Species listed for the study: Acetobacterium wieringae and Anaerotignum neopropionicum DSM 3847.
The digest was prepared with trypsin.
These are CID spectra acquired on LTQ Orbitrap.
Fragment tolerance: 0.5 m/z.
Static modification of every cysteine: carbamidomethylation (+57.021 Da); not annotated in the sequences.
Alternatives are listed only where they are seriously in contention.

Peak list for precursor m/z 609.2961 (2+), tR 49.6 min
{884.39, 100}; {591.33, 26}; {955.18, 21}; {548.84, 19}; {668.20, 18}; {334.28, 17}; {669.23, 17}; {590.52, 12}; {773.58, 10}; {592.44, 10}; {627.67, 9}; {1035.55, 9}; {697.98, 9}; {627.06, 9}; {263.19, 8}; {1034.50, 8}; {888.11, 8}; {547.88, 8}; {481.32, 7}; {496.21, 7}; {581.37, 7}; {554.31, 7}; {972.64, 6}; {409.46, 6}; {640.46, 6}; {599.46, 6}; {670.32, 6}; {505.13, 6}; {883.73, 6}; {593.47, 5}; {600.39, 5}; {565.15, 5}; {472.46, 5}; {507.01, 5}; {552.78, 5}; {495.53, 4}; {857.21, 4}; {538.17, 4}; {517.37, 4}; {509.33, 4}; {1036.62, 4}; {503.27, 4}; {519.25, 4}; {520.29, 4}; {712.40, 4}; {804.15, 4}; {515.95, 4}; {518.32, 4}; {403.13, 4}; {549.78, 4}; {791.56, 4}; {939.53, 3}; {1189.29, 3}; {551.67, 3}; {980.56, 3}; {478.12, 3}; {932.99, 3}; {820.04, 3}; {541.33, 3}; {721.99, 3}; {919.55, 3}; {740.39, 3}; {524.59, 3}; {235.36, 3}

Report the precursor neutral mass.
The expression (m/z − 1.00728) × 2 evaluates to 1216.578 Da.

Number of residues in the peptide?
Its length is 11 residues.

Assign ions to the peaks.
263.19  y2 +PF
334.28  y3 +A
591.33  y5 +AW
888.11  y8 +PAE
627.06  b6
884.39  b8 +AW
1034.50  b10-H2O
592.44  y5 isotope

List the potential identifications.
  TDLPAEAWAPF (prob. 0.99)

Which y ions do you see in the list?
y2, y3, y5 and y8.

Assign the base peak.
m/z 884.39 is identified as b8, representing the first 8 residues (TDLPAEAW), charge 1+.

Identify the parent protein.
Methylcobalamin:coenzyme M methyltransferase (ACWI_31130, A0A1F2PEI6, Acetobacterium wieringae), residues 99 to 109.

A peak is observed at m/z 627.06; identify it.
The ion observed at m/z 627.06 is b6. It represents the first 6 residues (TDLPAE), charge 1+.